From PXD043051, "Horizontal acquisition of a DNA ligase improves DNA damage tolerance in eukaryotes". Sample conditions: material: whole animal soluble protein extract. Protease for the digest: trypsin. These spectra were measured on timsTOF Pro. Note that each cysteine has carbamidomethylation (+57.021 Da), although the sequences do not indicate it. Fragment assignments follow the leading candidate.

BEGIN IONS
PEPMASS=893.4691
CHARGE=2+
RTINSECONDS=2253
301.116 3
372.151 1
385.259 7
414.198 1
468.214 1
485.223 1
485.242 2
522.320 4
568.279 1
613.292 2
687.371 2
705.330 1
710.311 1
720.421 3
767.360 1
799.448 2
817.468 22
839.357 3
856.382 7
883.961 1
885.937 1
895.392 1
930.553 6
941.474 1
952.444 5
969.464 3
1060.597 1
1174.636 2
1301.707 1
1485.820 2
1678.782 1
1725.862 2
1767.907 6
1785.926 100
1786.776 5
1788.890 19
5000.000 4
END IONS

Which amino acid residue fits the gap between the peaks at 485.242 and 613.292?
A difference of 128.050 is observed; it matches glutamine (Q), residue mass 128.059.

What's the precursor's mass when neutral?
1784.924 Da, obtained as 2 × (m/z − 1.00728).

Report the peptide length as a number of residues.
16 residues in total.

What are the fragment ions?
385.259 is y3, 522.320 is y4, 720.421 is y6, 817.468 is y7, 930.553 is y8, 1301.707 is y11, 1485.820 is y13, 301.116 is b3, 414.198 is b4, 485.242 is b5, 613.292 is b6, 856.382 is b8, 969.464 is b9, 799.448 is y7-H2O, 468.214 is b5-NH3, 710.311 is b7-NH3, 839.357 is b8-NH3, 952.444 is b9-NH3, 941.474 is a9, 1785.926 is precursor, 372.151 is internal QNE

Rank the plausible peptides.
ANDIAQNELPPTHPIR (secure, 99%)

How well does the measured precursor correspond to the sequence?
The calculated value is m/z 893.4657, and the resulting error is +3.8 ppm.

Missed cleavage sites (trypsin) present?
The peptide contains none.